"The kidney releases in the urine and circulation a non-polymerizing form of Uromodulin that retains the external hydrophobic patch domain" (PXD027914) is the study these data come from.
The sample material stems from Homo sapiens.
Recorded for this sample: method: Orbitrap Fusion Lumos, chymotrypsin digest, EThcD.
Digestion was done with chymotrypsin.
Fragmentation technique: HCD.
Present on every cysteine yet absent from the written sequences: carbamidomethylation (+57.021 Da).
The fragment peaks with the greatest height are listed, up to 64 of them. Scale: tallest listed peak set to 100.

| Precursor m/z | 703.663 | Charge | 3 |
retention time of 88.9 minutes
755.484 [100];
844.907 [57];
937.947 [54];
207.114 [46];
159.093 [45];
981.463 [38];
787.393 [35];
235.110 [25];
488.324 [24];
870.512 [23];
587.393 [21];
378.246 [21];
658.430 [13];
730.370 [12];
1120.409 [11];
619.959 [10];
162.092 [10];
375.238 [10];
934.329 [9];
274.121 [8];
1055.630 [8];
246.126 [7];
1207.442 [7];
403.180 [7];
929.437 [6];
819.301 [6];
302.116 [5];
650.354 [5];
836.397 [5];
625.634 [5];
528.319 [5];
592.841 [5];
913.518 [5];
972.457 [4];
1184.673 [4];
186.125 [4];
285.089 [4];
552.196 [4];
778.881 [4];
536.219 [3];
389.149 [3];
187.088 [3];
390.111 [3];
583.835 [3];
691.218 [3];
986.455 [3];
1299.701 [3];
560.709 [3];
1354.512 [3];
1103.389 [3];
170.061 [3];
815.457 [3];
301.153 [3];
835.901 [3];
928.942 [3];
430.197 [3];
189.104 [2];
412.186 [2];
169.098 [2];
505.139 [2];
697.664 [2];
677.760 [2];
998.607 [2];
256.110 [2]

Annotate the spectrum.
159.093 = W immonium; 169.098 = int(PA); 186.125 = int(GK); 207.114 = a2; 235.110 = b2; 246.126 = int(SW-28); 256.110 = int(SW-18); 274.121 = int(SW); 301.153 = int(GKD); 302.116 = int(WD); 375.238 = y3; 378.246 = y7^2+; 389.149 = int(SWD); 390.111 = int(DNC); 403.180 = b3-18; 430.197 = int(DEGK); 488.324 = y4; 505.139 = int(DNCD); 528.319 = y10^2+; 536.219 = b4; 583.835 = y11-18^2+; 587.393 = y5; 592.841 = y11^2+; 625.634 = y16^3+; 650.354 = y12^2+; 658.430 = y6; 677.760 = b11^2+; 697.664 = parent-18^3+; 730.370 = y13^2+; 755.484 = y7; 778.881 = y14-17^2+; 787.393 = y14^2+; 835.901 = y15-18^2+; 836.397 = y15-17^2+; 844.907 = y15^2+; 870.512 = y8; 928.942 = y16-18^2+; 929.437 = y16-17^2+; 937.947 = y16^2+; 972.457 = y17-18^2+; 981.463 = y17^2+; 998.607 = y9; 1055.630 = y10; 1184.673 = y11; 1299.701 = y12; 1354.512 = b11

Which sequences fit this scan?
FSWDNCDEGKDPAVIRSL
ID confidence: very high
Also possible: none